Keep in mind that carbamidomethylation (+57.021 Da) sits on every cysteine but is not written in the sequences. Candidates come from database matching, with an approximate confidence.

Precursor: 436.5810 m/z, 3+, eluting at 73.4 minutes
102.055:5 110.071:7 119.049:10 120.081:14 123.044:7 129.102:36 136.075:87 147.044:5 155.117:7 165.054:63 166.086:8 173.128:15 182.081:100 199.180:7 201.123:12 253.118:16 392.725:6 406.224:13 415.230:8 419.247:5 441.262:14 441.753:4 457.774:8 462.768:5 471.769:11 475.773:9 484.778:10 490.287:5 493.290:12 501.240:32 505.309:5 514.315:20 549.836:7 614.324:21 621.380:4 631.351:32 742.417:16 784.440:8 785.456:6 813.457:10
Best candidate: RQTDLKSLIAY (99%)
Formula: C58H98N16O18 | Calculated mass: 1306.7245 Da | Intensity explained: 50% | Backbone bonds with an ion: 7 of 10 | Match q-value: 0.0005 | Protein's organism: Homo sapiens | Precursor neutral mass: 1306.721 Da | Order taken from the database: R1-D4
Labelled peaks:
- y1, 182.081
- Y immonium, 136.075
- b4, 501.240
- b5, 614.324
- b6, 742.417
- y2, 253.118
- internal-SL-CO, 173.128
- b7-H2O 2+, 406.224
- internal-SL, 201.123
- b8 2+, 471.769
- b7 2+, 415.230
- b8-H2O 2+, 462.768

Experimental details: Source species: Homo sapiens. Sample details: material: prefrontal cortex, sarkosyl-insoluble filament extract; clinical group: FTLD-TDP type C; extract: sarkosyl-insoluble, chymotrypsin digest; fraction: 1. Protease used: chymotrypsin. Data were collected with HCD fragmentation on Q Exactive Plus.